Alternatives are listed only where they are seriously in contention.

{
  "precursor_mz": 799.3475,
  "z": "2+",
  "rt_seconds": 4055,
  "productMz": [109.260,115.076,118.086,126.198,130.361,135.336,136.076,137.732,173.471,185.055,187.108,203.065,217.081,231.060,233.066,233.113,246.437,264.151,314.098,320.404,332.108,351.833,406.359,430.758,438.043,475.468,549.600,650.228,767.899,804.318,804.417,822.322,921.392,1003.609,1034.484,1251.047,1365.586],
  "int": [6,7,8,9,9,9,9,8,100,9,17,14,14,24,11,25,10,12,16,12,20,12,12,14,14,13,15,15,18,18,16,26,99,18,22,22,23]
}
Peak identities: {"118.09": "y1 +V", "233.11": "y2 +D", "231.06": "b2 +DD", "822.32": "b7", "921.39": "b8 +V", "1034.48": "b9 +L", "1365.59": "b12 +DSE", "804.32": "b7-H2O", "203.07": "a2", "314.10": "internal DSE-H2O", "332.11": "internal DSE"}
Leading candidate: DDSFDKNVLDSEDV
Reliability: fairly high, 90%
Competing matches: -
Modified residues: none
Elemental formula: C66H100N16O30
Calculated mass: 1596.6791 Da
Share of listed intensity explained: 42%
Backbone bonds with an ion: 6 of 13
Protein: Protein disulfide-isomerase A6 (PDIA6, Q15084)
Protein's organism: Homo sapiens
Measured neutral mass: 1596.680 Da
Order not fixed by the main ion series: S3-N7, D10-E12

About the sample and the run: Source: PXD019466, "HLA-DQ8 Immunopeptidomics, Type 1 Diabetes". Species: Homo sapiens. Cells lysed, HLA-DQ purified with anti-DQ antibody (SPV-L3), peptides eluted with acetic acid, RP-HPLC fractionated, concatenated fractions analysed by nanoLC on Orbitrap Fusion, data-dependent acquisition. Sample details: material: B lymphoblastoid cells (EBV-transformed), HLA-DQ8 immunopurified peptides; extract: anti-HLA-DQ immunoaffinity, acid elution. A protease was not used on the sample before the peptides were measured. What were the spectra measured on? Orbitrap Fusion.